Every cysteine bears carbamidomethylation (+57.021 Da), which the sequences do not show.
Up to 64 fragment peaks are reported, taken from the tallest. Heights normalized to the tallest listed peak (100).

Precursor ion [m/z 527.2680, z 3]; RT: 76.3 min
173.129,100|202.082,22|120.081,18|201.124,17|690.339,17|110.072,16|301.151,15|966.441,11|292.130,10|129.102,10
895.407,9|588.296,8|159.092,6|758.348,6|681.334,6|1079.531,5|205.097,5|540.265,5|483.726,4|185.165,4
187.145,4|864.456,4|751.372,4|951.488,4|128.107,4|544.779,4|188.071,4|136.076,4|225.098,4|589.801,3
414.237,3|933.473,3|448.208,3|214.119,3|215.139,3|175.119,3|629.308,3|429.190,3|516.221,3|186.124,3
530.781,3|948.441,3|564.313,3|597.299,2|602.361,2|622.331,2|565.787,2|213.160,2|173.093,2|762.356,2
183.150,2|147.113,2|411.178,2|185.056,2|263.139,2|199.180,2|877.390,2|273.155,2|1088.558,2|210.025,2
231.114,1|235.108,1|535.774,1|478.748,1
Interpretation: SLSNVIAHEISHSW
Match probability: 99%
Other possibilities: none in contention
Theoretical neutral mass: 1578.7791 Da
Mass error: +2.0 ppm
Intensity explained: 74%
Bonds covered: 11 of 13
From protein: Leukotriene A-4 hydrolase (LTA4H, P09960)
Protein positions: 289-302
Protein's organism: Homo sapiens
Observed mass: 1578.782 Da
Residues whose order the peaks leave open: S1-L2, S3-N4
Explained peaks: 110.072 Imm-H | 159.092 Imm-W | 173.129 a2+ | 185.165 internal-VI-CO | 186.124 internal-NV-CO | 201.124 b2+ | 202.082 internal-SN | 205.097 y1+ | 213.160 internal-VI | 214.119 internal-NV | 225.098 internal-SH | 292.130 y2+ | 301.151 internal-SNV | 411.178 y3-H2O+ | 414.237 internal-LSNV | 429.190 y3+ | 448.208 y7++ | 483.726 y8++ | 516.221 y4+ | 540.265 y9++ | 589.801 y10++ | 629.308 y5+ | 681.334 y12-H2O++ | 690.339 y12++ | 758.348 y6+ | 877.390 y7-H2O+ | 895.407 y7+ | 933.473 b9-H2O+ | 948.441 y8-H2O+ | 951.488 b9+ | 966.441 y8+ | 1079.531 y9+

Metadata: Sample: Homo sapiens. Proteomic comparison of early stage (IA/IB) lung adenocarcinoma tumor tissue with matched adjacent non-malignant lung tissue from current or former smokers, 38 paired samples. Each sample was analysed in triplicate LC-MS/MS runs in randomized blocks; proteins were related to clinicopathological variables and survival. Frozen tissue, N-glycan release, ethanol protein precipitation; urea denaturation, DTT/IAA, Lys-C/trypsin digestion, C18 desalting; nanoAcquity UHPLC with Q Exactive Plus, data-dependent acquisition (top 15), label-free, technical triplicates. Experimental condition: material: lung tissue; clinical group: lung adenocarcinoma tumor; method: nanoLC-MS/MS, Q Exactive Plus, data-dependent, label-free. Fragmentation method: HCD.